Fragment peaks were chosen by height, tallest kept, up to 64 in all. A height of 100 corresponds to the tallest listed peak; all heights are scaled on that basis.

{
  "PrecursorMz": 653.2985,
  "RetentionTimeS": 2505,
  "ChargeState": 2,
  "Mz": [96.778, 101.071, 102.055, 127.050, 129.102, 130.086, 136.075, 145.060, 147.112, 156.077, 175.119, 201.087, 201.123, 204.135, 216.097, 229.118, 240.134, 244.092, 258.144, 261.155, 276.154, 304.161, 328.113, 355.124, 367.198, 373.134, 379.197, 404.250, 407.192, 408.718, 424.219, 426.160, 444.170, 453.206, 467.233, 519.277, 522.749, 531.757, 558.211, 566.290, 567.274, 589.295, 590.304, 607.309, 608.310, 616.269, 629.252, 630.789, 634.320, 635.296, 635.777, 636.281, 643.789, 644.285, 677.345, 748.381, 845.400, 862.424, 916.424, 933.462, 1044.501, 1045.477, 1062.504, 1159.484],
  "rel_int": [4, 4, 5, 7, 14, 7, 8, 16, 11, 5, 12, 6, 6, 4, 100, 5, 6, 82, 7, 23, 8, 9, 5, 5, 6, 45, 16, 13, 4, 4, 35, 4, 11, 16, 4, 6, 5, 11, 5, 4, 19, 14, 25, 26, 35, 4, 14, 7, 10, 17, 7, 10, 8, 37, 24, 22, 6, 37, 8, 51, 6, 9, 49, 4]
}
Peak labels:
147.112  y1 +K
276.154  y2 +E
404.250  y3 +K
519.277  y4 +D
677.345  y6 +SA
748.381  y7 +A
862.424  y8 +N
933.462  y9 +A
467.233  y9++
1062.504  y10 +E
531.757  y10++
567.274  y11++ +A
244.092  b2 +[Carbamidomethyl]-DA
373.134  b3 +E
444.170  b4 +A
558.211  b5 +N
629.252  b6 +A
1159.484  b11
129.102  y1-H2O
130.086  y1-NH3
258.144  y2-H2O
845.400  y8-NH3
1044.501  y10-H2O
1045.477  y10-NH3
522.749  y10-H2O++
355.124  b3-H2O
426.160  b4-H2O
145.060  a1
216.097  a2
201.087  int. AE
102.055  imm E
Candidates:
- [Carbamidomethyl]-DAEANASADKEK 60%
- D[Carbamidomethyl]AEANASADKEK 25%

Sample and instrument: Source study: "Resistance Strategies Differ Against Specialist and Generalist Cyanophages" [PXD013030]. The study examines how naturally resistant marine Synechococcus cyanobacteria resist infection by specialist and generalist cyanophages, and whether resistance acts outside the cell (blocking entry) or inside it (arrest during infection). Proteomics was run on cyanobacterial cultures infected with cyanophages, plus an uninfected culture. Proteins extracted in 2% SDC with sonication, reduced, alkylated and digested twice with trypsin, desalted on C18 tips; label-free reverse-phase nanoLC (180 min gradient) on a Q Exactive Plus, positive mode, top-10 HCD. Protein digestion was performed with trypsin. Method used for fragmentation: HCD.